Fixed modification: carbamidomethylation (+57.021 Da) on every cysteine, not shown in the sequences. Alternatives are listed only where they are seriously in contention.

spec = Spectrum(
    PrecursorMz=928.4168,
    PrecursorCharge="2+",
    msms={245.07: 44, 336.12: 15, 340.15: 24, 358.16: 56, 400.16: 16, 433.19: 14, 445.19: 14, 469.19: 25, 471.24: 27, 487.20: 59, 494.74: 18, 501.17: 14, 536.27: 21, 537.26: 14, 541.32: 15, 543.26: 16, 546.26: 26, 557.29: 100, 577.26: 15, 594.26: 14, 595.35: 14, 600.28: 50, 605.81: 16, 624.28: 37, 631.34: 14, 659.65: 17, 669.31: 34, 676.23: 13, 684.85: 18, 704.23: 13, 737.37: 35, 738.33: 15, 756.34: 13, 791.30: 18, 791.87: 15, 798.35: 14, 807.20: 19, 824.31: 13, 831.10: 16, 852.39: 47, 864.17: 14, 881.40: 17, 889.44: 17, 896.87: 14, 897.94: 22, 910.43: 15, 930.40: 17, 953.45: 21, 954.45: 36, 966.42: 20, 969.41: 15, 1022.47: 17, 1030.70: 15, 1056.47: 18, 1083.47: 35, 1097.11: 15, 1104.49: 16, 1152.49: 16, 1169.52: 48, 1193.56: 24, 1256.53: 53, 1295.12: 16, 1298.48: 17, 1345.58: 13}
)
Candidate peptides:
1. EIDELSSETDLMM(ox)AQK (moderate, 80%)
2. EIDELSSETDLM(ox)MAQK (very low, 20%)
Measured neutral mass: 1854.819 Da
Ion assignments for the first candidate: 624.28 y5 | 737.37 y6 | 852.39 y7 | 953.45 y8 | 1169.52 y10 | 1256.53 y11 | 358.16 b3 | 487.20 b4 | 600.28 b5 | 1152.49 y10-NH3 | 798.35 y14-H2O++ | 340.15 b3-H2O | 469.19 b4-H2O | 669.31 b6-H2O | 756.34 b7-H2O | 1345.58 b12-H2O | 445.19 internal DELS | 471.24 internal IDEL

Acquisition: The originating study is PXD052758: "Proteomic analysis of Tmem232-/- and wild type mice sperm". The sample comes from Mus musculus. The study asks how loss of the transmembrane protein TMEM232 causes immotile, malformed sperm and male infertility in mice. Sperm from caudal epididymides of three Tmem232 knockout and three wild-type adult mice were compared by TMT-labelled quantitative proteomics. The sample: material: sperm from caudal epididymis; time: 8 weeks old; multiplexed genotypes: Tmem232 knockout and wild type. Enzyme: trypsin. Run on timsTOF Pro. The software merged each recognised isotope cluster into one peak at charge 1.